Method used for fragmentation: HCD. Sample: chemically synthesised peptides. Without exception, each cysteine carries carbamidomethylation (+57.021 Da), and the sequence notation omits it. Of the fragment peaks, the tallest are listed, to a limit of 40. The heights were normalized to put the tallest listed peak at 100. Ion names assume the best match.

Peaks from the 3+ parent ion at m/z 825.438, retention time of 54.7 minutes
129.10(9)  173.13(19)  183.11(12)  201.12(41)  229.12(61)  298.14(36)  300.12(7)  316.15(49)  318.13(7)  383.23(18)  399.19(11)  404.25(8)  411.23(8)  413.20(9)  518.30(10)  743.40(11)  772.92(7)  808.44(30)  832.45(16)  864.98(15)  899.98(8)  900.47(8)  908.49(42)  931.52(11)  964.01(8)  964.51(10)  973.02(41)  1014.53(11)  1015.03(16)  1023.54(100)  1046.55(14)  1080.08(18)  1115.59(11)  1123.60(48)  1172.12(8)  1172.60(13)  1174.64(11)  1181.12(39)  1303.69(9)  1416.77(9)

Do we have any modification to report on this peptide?
No, none.

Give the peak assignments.
404.25 -> y3 +KEK | 518.30 -> y4 +N | 832.45 -> y7 +SNL | 931.52 -> y8 +V | 1046.55 -> y9 +D | 1174.64 -> y10 +K | 1303.69 -> y11 +E | 1416.77 -> y12 +L | 772.92 -> y13^2 +Q | 808.44 -> y14^2 +A | 864.98 -> y15^2 +I | 908.49 -> y16^2 +S | 973.02 -> y17^2 +E | 1023.54 -> y18^2 +T | 1080.08 -> y19^2 +L | 1123.60 -> y20^2 +S | 1181.12 -> y21^2 +D | 229.12 -> b2 +ID | 316.15 -> b3 +S | 129.10 -> y1-H2O | 899.98 -> y16-NH3^2 | 964.01 -> y17-H2O^2 | 964.51 -> y17-NH3^2 | 1014.53 -> y18-H2O^2 | 1015.03 -> y18-NH3^2 | 1172.12 -> y21-H2O^2 | 1172.60 -> y21-NH3^2 | 298.14 -> b3-H2O | 411.23 -> b4-H2O | 201.12 -> a2 | 300.12 -> int TES-H2O | 318.13 -> int TES

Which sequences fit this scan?
1. IDSLTESIAQLEKDVSNLNKEK, probability 0.99